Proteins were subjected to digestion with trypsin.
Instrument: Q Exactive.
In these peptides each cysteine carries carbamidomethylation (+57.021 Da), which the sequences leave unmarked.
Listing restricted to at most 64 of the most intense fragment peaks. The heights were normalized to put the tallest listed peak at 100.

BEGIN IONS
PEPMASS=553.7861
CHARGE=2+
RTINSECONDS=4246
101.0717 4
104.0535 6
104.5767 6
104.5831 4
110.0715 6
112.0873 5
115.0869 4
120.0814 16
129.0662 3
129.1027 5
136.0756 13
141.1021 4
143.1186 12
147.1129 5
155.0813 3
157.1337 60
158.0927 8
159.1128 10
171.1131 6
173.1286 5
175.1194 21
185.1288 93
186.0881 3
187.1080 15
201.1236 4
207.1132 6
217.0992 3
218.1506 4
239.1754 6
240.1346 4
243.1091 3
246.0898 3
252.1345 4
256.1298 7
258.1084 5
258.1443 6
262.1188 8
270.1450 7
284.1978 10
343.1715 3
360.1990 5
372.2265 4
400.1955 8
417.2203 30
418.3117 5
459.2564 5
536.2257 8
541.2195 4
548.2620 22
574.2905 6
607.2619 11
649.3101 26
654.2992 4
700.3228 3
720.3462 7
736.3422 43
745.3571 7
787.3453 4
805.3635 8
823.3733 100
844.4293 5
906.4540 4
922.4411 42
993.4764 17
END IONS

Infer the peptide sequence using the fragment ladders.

The precursor is at m/z 553.7861, its charge is 2+, and its neutral mass is 1105.558 Da.

y ladder from the C-terminus, baseline water + proton = 19.018:
y1 175.1194: +156.1016 = R
y? 360.1990: +185.0796 = a gap, perhaps A + N, or G + Q
y? 417.2203: +57.0213 = G
y? 548.2620: +131.0417 = M
y? 649.3101: +101.0481 = T
y? 736.3422: +87.0321 = S
y? 823.3733: +87.0311 = S
y? 922.4411: +99.0678 = V
y? 993.4764: +71.0353 = A
Subtract the last y ion from the whole peptide (MH+): 113.09 = L/I

The b-ion series, read from the N-terminus, with a start of 1.007 (one proton):
b2 185.1288: +184.1215 = a gap, perhaps A + L/I
b3 284.1978: +99.0690 = V

Together the steps give LAVSSTMG<gap 185.0796>R, with each open stretch written as its mass. Read L as L or I.

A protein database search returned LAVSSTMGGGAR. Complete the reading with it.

- GGA: calculated 185.080, observed 185.0796
Total: 1105.555 Da calculated, 1105.558 Da from the precursor.

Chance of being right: 99%
Peak labels: 175.12 -> y(1), 360.20 -> y(4), 417.22 -> y(5), 548.26 -> y(6), 649.31 -> y(7), 736.34 -> y(8), 823.37 -> y(9), 922.44 -> y(10), 993.48 -> y(11), 185.13 -> b(2), 284.20 -> b(3), 158.09 -> y(1)-17, 343.17 -> y(4)-17, 400.20 -> y(5)-17, 805.36 -> y(9)-18, 157.13 -> a(2), 101.07 -> internal GA-28, 129.07 -> internal GA, 143.12 -> internal AV-28, 159.11 -> internal VS-28, 171.11 -> internal AV, 186.09 -> internal GGA, 187.11 -> internal VS, 240.13 -> internal AVS-18, 243.11 -> internal GGGA, 246.09 -> internal MGG, 258.14 -> internal AVS, 104.05 -> imm. M, 112.09 -> imm. R-17